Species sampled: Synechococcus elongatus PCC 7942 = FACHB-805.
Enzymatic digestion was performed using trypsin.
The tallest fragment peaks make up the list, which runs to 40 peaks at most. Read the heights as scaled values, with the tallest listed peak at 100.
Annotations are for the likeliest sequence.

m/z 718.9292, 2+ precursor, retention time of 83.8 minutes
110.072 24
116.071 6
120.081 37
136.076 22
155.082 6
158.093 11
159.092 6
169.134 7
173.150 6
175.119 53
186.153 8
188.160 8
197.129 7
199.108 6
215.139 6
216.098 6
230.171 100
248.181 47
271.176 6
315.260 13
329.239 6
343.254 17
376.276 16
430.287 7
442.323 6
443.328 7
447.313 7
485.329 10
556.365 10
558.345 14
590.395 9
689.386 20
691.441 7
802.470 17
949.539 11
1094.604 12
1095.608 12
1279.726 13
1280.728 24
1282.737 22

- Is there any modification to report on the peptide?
  Yes, the peptide is modified: a TMT 6/10/11-plex tag on the N-terminus.

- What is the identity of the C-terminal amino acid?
  Arginine, R.

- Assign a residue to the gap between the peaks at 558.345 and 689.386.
  The gap equals 131.041 and corresponds to methionine (M), which has a residue mass of 131.040.

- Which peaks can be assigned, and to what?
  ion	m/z
y1	175.119
y9	1094.604
b1	343.254
b2	430.287
b3	558.345
b4	689.386
b5	802.470
b6	949.539
y1-NH3	158.093
y2-NH3	271.176
a1	315.260
imm. F	120.081
whole tag	230.171
y9 iso1	1095.608

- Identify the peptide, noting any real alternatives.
  (tmt)-LSQMLFVTLR (prob. 0.99)

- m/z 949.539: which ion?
  m/z: 949.539 | Ion: b6 | Description: the first 6 residues (LSQMLF), charge 1+

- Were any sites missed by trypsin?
  None were missed.

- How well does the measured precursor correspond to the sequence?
  Error in ppm: +1.0 (calculated m/z 718.9285).

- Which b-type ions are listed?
  b1, b2, b3, b4, b5 and b6.